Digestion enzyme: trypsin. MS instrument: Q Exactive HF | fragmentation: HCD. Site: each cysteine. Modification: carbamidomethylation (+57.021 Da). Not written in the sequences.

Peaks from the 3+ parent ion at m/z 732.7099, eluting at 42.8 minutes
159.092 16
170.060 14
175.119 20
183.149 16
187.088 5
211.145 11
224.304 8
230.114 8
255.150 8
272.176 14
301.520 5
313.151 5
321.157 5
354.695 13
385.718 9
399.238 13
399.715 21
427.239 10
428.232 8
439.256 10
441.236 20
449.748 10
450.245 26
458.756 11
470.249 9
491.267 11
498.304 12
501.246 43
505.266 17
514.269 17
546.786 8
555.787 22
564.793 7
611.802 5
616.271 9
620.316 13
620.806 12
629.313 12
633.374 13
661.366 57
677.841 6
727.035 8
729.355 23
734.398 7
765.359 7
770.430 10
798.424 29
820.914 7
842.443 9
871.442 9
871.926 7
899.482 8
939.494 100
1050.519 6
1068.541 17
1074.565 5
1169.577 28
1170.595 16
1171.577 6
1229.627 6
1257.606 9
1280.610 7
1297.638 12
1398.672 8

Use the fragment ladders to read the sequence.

The precursor has m/z 732.7099 and charge 3+, which gives a neutral mass of 2195.108 Da.

y ladder as read from the C-terminus, with water plus a proton (19.018) as the base:
y1 175.119: +156.101 = R
y3 501.246: +326.127 = tentatively Y + Y
y4 616.271: +115.025 = D
y5 729.355: +113.084 = L/I
y6 842.443: +113.088 = L/I
y7 939.494: +97.051 = P
y8 1068.541: +129.047 = E
y9 1169.577: +101.036 = T
y10 1297.638: +128.061 = Q
y11 1398.672: +101.034 = T
The gap from the last y ion to the whole peptide (MH+) is 797.44, which corresponds to residues not identified by this step

b series, read from the N-terminus, beginning at a proton (1.007):
b ion 399.238: +398.231 = residues not identified by this step
b ion 498.304: +99.066 = V
b ion 661.366: +163.062 = Y
b ion 798.424: +137.058 = H
b ion 899.482: +101.058 = T

Result: <gap 398.231>VYHTQTEPLLD<gap 326.127>R, incomplete where a mass is shown. L stands for leucine or isoleucine, which have the same mass.

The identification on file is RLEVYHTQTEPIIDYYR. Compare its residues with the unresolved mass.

398.231: RLE, 398.228 by calculation
326.127: YY, 326.127 by calculation
Calculated mass 2195.101 Da; observed 2195.108 Da.

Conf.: very strong, 99%
Fragment matches:
175.119 y1 +R
501.246 y3 +YY
616.271 y4 +D
729.355 y5 +I
842.443 y6 +I
939.494 y7 +P
470.249 y7²⁺
1068.541 y8 +E
1169.577 y9 +T
1297.638 y10 +Q
1398.672 y11 +T
399.238 b3 +RLE
498.304 b4 +V
661.366 b5 +Y
798.424 b6 +H
399.715 b6²⁺
899.482 b7 +T
450.245 b7²⁺
514.269 b8²⁺ +Q
564.793 b9²⁺ +T
1257.606 b10 +E
629.313 b10²⁺
677.841 b11²⁺ +P
321.157 y2-NH3
1050.519 y8-H2O
1280.610 y10-NH3
441.236 b7-H2O²⁺
505.266 b8-H2O²⁺
555.787 b9-H2O²⁺
620.316 b10-H2O²⁺
620.806 b10-NH3²⁺
633.374 a5
770.430 a6
1229.627 a10
727.035 parent-NH3³⁺
183.149 internal-PI-CO
211.145 internal-PI
230.114 internal-TQ
439.256 internal-PIID